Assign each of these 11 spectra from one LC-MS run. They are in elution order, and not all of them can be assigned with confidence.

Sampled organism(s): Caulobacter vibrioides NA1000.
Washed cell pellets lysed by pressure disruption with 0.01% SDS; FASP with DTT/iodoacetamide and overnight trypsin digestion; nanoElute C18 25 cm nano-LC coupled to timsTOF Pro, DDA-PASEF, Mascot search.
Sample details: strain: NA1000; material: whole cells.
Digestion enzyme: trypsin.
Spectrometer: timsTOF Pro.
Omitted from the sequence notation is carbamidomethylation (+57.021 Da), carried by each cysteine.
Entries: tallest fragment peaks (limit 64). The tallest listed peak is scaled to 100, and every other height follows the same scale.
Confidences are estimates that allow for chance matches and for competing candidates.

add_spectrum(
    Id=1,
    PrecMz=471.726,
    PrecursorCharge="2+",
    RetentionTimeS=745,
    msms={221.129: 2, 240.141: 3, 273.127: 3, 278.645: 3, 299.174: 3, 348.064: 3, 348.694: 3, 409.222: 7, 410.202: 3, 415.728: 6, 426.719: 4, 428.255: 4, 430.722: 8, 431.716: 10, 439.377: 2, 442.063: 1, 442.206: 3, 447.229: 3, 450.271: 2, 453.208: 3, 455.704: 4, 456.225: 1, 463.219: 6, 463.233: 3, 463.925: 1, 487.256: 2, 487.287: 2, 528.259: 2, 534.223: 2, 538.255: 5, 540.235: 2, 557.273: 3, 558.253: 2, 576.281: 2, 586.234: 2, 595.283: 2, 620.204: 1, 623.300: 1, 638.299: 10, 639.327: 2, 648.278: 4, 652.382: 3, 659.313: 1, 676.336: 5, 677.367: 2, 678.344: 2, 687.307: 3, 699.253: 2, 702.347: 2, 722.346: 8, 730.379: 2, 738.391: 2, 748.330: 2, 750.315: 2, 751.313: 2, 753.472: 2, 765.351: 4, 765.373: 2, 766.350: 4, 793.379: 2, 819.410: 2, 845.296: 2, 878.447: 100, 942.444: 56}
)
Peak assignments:
409.222,y3 +SFR
538.255,y4 +E
722.346,y6-CH4SO
750.315,b6-H2O
751.313,b6-NH3
463.219,precursor-NH3^2
942.444,precursor
Plausible peptides:
  RM(+15.99)TESFR (0.85)

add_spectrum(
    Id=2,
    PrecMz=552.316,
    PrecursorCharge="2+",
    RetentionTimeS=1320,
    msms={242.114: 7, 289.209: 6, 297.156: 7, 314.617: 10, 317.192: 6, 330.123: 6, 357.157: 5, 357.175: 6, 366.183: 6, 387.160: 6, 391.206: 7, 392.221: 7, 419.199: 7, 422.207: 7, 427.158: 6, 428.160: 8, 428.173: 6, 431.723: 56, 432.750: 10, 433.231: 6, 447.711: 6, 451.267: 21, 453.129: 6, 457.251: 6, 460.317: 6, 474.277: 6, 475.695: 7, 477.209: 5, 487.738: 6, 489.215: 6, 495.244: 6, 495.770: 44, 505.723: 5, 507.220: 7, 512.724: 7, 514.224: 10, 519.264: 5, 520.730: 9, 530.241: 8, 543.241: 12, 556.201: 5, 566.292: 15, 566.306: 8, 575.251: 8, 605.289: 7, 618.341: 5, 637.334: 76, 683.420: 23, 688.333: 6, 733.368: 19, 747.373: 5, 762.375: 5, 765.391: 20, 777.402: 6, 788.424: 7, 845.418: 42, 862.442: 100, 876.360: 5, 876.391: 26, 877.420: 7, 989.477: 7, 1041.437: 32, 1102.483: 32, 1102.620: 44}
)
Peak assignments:
451.267,y3 +YLR
566.292,y4 +D
637.334,y5 +A
765.391,y6 +Q
862.442,y7 +P
431.723,y7^2
495.770,y8^2 +K
747.373,y6-H2O
845.418,y7-NH3
297.156,int(PQA)
688.333,int(PQADYL)
Plausible peptides:
  LKPQADYLR (0.99)

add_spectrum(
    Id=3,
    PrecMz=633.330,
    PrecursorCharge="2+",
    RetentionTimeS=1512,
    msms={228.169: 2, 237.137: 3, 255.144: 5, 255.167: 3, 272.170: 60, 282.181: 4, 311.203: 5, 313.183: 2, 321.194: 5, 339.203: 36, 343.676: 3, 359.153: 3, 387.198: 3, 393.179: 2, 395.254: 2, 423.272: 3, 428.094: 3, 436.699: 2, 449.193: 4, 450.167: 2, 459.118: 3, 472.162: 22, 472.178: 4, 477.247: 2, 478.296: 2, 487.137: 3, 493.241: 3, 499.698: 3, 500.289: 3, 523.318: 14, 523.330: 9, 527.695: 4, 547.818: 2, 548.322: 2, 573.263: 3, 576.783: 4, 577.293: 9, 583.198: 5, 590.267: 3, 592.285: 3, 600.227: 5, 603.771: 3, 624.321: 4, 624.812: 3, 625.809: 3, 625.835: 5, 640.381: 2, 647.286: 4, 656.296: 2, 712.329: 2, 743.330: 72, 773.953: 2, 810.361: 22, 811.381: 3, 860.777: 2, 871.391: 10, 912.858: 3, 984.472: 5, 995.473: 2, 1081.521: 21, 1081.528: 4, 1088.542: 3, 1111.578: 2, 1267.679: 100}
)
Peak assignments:
272.170,y2 +PR
387.198,y3 +D
743.330,y7
871.391,y8 +Q
984.472,y9 +L
1081.528,y10 +P
576.783,y11^2 +A
282.181,b3 +IAP
523.318,b5 +LQ
255.144,y2-NH3
624.321,precursor-H2O^2
624.812,precursor-NH3^2
339.203,int(PLQ)
472.162,int(PGSDD)
Plausible peptides:
  IAPLQPGSDDPR (0.99)

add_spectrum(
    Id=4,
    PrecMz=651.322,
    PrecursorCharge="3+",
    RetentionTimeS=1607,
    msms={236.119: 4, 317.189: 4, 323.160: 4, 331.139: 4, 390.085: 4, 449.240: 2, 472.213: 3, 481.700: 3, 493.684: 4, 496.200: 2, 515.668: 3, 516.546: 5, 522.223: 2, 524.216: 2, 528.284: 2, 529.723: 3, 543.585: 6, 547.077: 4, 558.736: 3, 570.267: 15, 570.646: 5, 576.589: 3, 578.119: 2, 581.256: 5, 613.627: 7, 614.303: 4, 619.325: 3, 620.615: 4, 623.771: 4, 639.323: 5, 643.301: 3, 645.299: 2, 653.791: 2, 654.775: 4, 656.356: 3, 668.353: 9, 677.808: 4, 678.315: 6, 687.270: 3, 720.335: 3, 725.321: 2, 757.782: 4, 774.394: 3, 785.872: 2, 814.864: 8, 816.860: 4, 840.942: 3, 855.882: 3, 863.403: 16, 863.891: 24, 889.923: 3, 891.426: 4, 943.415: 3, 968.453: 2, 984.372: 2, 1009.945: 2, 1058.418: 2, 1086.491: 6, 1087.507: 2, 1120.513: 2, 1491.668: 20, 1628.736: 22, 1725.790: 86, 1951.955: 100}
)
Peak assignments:
317.189,y3 +AAR
668.353,y6 +GFF
968.453,y9 +GQD
677.808,y12^2 +RDD
1491.668,y13 +H
1628.736,y14 +H
814.864,y14^2
1725.790,y15 +P
863.403,y15^2
613.627,y16^3 +L
1951.955,precursor
643.301,int(PHHRD)
678.315,y12^2 iso1
Plausible peptides:
  LLPHHRDDGQDGFFAAR (0.90)

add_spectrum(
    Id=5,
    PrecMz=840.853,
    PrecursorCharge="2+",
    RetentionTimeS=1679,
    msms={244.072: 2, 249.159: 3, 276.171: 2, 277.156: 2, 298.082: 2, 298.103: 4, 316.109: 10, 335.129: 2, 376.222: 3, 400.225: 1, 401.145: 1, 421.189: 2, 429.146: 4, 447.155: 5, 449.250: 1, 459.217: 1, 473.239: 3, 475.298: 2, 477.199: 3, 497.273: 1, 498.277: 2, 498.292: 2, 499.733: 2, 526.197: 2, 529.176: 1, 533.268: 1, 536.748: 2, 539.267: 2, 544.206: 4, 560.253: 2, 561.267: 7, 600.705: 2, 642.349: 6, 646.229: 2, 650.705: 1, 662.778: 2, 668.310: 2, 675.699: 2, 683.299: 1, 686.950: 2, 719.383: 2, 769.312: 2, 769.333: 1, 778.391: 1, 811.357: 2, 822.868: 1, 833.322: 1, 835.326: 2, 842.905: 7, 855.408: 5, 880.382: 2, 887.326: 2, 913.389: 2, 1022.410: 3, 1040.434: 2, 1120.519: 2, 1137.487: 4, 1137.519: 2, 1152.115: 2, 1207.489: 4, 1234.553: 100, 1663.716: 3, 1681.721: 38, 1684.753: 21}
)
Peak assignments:
769.333,y6
1040.434,y9 +EAA
1137.487,y10 +P
1234.553,y11 +P
683.299,y12^2 +M
316.109,b3 +EGE
447.155,b4 +M
544.206,b5 +P
560.253,y10-H2O^2
298.103,b3-H2O
429.146,b4-H2O
526.197,b5-H2O
Plausible peptides:
  EGEMPPEAACAEAYR (0.90)

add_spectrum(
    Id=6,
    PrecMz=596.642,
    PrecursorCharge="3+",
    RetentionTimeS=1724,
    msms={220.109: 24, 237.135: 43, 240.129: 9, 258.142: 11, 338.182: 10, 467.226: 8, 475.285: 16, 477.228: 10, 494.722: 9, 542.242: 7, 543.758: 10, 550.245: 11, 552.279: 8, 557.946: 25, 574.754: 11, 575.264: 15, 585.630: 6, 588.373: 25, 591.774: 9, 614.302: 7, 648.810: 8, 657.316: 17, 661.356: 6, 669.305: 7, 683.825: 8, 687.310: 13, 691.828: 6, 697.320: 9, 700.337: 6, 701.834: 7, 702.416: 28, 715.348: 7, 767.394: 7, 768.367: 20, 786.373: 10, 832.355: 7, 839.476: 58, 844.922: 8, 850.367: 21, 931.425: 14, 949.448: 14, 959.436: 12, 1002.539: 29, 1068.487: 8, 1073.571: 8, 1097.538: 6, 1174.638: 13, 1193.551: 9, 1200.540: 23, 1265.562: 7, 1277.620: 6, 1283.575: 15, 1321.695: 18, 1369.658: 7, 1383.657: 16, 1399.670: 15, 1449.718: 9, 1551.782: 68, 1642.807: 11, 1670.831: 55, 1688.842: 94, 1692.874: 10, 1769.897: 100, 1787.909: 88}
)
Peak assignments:
475.285,y4
588.373,y5 +I
702.416,y6 +N
839.476,y7 +H
1002.539,y8 +Y
1073.571,y9 +A
1174.638,y10 +T
1321.695,y11 +F
661.356,y11^2
1551.782,y13 +TE
1688.842,y14 +H
844.922,y14^2
237.135,b2 +VH
338.182,b3 +T
467.226,b4 +E
614.302,b5 +F
715.348,b6 +T
786.373,b7 +A
949.448,b8 +Y
543.758,b9^2 +H
1200.540,b10 +N
657.316,b11^2 +I
258.142,y2-NH3
767.394,y13-H2O^2
1670.831,y14-H2O
697.320,b6-H2O
768.367,b7-H2O
931.425,b8-H2O
1068.487,b9-H2O
591.774,b10-H2O^2
648.810,b11-NH3^2
1383.657,b12-NH3
691.828,b12-H2O^2
1787.909,precursor
Plausible peptides:
  VHTEFTAYHNISLQK (0.50)
  VHTEFTAYHNLSLQK (0.50)
Mass alone cannot separate the I and L versions.

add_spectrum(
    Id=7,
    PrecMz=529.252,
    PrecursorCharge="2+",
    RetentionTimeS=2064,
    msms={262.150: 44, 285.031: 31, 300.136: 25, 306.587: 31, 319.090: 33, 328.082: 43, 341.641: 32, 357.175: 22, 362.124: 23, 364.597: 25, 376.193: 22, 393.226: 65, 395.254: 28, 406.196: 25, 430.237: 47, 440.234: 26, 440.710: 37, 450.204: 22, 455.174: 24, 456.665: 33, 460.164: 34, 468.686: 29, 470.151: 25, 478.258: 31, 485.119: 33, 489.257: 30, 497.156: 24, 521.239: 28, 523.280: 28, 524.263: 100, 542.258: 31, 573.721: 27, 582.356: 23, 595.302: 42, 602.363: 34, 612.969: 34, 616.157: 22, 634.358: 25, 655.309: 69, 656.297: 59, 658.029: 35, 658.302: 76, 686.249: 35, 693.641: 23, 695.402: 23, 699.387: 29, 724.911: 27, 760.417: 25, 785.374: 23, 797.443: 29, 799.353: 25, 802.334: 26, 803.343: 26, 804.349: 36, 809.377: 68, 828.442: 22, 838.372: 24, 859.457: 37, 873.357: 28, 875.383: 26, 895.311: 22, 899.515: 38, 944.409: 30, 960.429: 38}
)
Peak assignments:
393.226,y3 +FAR
524.263,y4 +M
655.309,y5 +M
802.334,y6 +M(+15.99)
944.409,y8 +AA
376.193,y3-NH3
809.377,y7-CH4SO
803.343,y6 iso1
Plausible peptides:
  LAAM(+15.99)MMFAR (0.85)

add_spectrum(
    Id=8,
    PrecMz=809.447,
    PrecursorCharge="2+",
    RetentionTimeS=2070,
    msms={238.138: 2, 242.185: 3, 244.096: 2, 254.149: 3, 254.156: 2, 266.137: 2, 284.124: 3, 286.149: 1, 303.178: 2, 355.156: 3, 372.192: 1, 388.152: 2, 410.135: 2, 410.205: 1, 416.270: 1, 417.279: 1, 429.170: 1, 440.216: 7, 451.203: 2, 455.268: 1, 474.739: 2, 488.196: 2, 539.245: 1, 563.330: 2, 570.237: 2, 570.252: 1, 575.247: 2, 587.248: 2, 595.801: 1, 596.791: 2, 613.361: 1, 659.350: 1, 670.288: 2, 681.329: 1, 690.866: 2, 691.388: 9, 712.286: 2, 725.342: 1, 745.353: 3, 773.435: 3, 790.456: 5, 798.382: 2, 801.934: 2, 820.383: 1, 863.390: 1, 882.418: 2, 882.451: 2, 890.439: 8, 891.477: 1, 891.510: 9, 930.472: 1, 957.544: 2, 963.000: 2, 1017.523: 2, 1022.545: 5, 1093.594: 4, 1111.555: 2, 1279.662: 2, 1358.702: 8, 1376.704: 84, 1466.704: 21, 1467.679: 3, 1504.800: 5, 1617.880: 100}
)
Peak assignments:
303.178,y2 +QR
563.330,y4 +FI
691.388,y5 +Q
790.456,y6 +V
891.510,y7 +T
1022.545,y8 +M
1093.594,y9 +A
1279.662,y11 +GE
1376.704,y12 +P
1504.800,y13 +K
242.185,b2 +LK
286.149,y2-NH3
773.435,y6-NH3
1358.702,y12-H2O
1617.880,precursor
284.124,int(PGE)
587.248,int(PGEAMT)
Plausible peptides:
  LKPGEAMTVQFIQR (0.99)

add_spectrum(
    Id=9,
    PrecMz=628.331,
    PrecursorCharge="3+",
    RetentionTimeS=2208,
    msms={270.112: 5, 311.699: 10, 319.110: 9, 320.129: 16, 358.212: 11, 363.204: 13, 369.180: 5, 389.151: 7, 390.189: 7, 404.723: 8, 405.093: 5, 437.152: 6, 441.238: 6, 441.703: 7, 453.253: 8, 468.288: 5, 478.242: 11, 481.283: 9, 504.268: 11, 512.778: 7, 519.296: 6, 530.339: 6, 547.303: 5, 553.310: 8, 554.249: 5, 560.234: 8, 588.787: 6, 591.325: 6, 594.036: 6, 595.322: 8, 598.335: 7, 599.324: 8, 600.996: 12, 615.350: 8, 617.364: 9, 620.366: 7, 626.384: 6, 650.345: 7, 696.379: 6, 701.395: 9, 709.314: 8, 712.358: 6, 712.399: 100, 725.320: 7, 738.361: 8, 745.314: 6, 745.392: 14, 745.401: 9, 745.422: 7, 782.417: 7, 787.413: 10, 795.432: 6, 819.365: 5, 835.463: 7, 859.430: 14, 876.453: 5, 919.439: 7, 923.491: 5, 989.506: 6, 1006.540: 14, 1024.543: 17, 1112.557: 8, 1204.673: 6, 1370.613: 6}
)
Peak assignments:
615.350,y5
712.399,y6 +P
859.430,y7 +M(+15.99)
358.212,b3 +KQT
923.491,b8
1024.543,b9 +T
512.778,b9^2
795.432,y7-CH4SO
453.253,b8-H2O^2
1006.540,b9-H2O
504.268,b9-NH3^2
320.129,int(ATM(+15.99))
441.238,int(PEIT)
Plausible peptides:
  KQTLFFSATM(+15.99)PPEITR (0.90)

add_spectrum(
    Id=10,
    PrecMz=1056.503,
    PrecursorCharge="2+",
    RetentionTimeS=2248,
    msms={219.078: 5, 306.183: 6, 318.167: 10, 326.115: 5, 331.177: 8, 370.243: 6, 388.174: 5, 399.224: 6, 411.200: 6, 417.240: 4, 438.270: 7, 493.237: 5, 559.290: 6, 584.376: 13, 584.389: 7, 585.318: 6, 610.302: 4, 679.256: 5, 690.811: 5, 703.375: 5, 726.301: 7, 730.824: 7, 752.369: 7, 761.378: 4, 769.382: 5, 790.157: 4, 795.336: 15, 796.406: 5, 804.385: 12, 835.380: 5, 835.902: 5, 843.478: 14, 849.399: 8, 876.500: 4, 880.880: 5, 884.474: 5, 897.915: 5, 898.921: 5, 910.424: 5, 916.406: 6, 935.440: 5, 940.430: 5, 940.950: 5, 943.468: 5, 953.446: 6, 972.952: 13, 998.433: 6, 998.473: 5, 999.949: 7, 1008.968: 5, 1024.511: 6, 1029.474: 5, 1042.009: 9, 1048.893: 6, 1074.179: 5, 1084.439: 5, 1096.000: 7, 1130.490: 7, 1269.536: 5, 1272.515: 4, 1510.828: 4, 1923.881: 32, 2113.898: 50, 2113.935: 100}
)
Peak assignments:
318.167,y3 +EAV
417.240,y4 +V
795.336,y7 +AM(+15.99)C
1269.536,y13
370.243,b4
584.376,b6 +TL
843.478,b8 +CV
897.915,b18^2
1923.881,b19 +E
399.224,y4-H2O
953.446,b19-H2O^2
Plausible peptides:
  KGLATLCVGGGM(+15.99)GVAM(+15.99)CVEAV (0.90)

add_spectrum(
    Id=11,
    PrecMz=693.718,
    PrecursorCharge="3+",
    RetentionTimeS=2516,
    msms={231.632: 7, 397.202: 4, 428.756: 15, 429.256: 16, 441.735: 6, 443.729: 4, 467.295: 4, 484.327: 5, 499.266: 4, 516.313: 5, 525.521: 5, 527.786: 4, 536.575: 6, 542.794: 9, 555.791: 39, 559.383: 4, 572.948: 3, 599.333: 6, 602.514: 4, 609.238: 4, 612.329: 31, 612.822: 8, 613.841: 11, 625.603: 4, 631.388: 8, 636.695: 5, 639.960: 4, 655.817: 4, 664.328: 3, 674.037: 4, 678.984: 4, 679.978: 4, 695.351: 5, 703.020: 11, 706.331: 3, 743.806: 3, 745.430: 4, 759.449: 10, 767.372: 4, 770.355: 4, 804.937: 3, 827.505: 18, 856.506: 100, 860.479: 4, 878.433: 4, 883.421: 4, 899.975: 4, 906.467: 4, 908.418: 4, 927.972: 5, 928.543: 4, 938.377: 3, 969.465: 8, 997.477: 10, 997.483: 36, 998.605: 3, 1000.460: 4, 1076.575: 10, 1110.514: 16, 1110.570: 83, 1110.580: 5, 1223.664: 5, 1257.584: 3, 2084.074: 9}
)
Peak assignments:
484.327,y4
631.388,y5 +F
759.449,y6 +Q
856.506,y7 +P
428.756,y7^2
231.632,b4^2
441.735,b8^2
997.483,b9 +D
1110.570,b10 +L
555.791,b10^2
1223.664,b11 +I
612.329,b11^2
467.295,y4-NH3
Plausible peptides:
  AHRPPPPEDLIPQFPLVR (0.90)